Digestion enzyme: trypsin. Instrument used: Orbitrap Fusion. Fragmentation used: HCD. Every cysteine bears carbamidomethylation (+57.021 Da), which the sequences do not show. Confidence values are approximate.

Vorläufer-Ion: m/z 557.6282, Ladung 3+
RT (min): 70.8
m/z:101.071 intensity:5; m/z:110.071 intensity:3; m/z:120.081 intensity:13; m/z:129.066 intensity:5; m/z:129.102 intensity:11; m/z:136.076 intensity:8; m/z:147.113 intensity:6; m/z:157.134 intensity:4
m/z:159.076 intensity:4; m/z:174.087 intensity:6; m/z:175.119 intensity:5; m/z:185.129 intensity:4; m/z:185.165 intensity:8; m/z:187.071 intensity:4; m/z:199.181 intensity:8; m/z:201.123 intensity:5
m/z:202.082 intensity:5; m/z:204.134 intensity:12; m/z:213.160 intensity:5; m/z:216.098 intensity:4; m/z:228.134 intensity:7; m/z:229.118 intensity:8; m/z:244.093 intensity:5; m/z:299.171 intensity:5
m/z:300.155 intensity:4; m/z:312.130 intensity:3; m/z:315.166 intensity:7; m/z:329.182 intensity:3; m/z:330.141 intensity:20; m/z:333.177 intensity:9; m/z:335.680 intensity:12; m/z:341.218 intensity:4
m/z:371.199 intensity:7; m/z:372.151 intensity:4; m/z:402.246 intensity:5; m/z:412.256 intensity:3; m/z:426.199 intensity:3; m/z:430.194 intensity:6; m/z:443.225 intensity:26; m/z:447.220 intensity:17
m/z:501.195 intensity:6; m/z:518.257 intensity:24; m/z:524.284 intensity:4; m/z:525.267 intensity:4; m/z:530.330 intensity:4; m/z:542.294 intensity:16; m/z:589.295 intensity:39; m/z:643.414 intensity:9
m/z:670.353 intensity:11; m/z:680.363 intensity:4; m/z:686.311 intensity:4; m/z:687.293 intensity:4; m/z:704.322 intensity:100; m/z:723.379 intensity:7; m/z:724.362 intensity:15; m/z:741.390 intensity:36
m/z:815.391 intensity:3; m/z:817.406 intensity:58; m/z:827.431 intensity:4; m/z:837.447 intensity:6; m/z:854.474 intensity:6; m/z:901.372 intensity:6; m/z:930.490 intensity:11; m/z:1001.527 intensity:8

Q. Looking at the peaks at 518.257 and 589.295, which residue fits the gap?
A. The peaks are 71.038 apart, matching alanine (A) with residue mass 71.037.

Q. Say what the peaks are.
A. 147.11 -> y1+ +K | 204.13 -> y2+ +G | 333.18 -> y3+ +E | 447.22 -> y4+ +N | 518.26 -> y5+ +A | 589.30 -> y6+ +A | 704.32 -> y7+ +D | 817.41 -> y8+ +I | 930.49 -> y9+ +L | 1001.53 -> y10+ +A | 202.08 -> b2+ +NS | 330.14 -> b3+ +Q | 443.23 -> b4+ +I | 542.29 -> b5+ +V | 670.35 -> b6+ +Q | 741.39 -> b7+ +A | 854.47 -> b8+ +L | 129.10 -> y1-H2O+ | 315.17 -> y3-H2O+ | 430.19 -> y4-NH3+ | 686.31 -> y7-H2O+ | 687.29 -> y7-NH3+ | 312.13 -> b3-H2O+ | 426.20 -> b4-NH3+ | 524.28 -> b5-H2O+ | 525.27 -> b5-NH3+ | 723.38 -> b7-H2O+ | 724.36 -> b7-NH3+ | 837.45 -> b8-NH3+ | 174.09 -> a2+ | 157.13 -> AL-CO internal | 159.08 -> DA-CO internal | 185.13 -> AL internal | 185.17 -> IV-CO internal | 187.07 -> DA internal | 201.12 -> ID-CO internal | 213.16 -> IV internal | 216.10 -> SQ internal | 228.13 -> VQ internal | 229.12 -> ID internal | 244.09 -> NE internal | 299.17 -> VQA internal | 300.16 -> IDA internal | 329.18 -> SQI internal | 341.22 -> QIV internal | 372.15 -> DAAN internal | 412.26 -> IVQA internal | 101.07 -> immonium Q

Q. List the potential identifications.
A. NSQIVQALIDAANEGK, probability 0.99

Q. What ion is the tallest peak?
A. mz=704.322; ion=y7+; description=the last 7 residues (DAANEGK), charge 1+

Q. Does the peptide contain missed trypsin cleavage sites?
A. It has none.

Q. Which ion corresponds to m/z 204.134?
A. m/z 204.134 represents y2+, namely the last 2 residues (GK), charge 1+.